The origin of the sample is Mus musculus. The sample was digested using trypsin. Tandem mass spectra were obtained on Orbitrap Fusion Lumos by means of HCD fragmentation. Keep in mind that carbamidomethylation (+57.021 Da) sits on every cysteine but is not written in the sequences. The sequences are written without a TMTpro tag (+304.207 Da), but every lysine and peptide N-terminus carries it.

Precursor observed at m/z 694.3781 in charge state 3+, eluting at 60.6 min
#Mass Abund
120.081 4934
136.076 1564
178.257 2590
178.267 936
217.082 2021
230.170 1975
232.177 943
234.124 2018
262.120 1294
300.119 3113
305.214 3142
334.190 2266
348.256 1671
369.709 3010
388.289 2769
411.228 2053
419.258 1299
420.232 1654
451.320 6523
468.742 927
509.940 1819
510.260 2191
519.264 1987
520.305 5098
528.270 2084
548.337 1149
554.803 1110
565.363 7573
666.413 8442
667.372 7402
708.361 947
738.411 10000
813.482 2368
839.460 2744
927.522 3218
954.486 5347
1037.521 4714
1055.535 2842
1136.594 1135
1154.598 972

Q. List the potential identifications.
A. NTFATDTVNFTNK
Estimated confidence: 99%

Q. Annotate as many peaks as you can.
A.
mz,ion
451.32,y1
565.36,y2
666.41,y3
813.48,y4
927.52,y5
419.26,b1
520.31,b2
667.37,b3
738.41,b4
839.46,b5
954.49,b6
1055.54,b7
1154.60,b8
548.34,y2-NH3
1037.52,b7-H2O
1136.59,b8-H2O
217.08,int(TD)
234.12,int(NF-CO)
262.12,int(NF)
120.08,imm. F
305.21,tag ion

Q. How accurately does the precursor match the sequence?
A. m/z (calc) = 694.3768; error = +1.9 ppm.

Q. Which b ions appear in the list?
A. b1, b2, b3, b4, b5, b6, b7 and b8.